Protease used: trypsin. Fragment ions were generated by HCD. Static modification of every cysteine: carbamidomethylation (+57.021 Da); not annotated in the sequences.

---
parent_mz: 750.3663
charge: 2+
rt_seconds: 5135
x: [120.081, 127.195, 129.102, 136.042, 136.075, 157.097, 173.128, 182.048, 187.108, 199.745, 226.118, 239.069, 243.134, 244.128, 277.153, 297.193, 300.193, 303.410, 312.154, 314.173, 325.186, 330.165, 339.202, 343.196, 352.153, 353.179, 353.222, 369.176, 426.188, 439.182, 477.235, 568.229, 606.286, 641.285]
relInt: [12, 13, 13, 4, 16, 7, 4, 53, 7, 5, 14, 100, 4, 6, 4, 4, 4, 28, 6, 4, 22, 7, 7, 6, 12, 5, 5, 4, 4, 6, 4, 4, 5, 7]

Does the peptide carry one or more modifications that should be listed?
Modified: yes (dioxidation on M14).

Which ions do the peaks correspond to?
a2 129.102
immonium Y 136.075
b2 157.097
y1 182.048
VS internal 187.108
b3-H2O 226.118
y2 239.069
LE internal 243.134
b3 244.128
YL internal 277.153
SVI internal 300.193
LES-H2O internal 312.154
IAE internal 314.173
b4-H2O 325.186
LES internal 330.165
b4 343.196
y3 352.153
y4 439.182
IAEY internal 477.235
y5 568.229

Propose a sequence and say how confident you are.
#1 GVSVIAEYLESLGM[Dioxidation] 0.90

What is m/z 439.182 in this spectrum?
m/z 439.182 corresponds to y4, i.e. the last 4 residues (SLGM), charge 1+.

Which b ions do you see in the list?
b2, b3 and b4.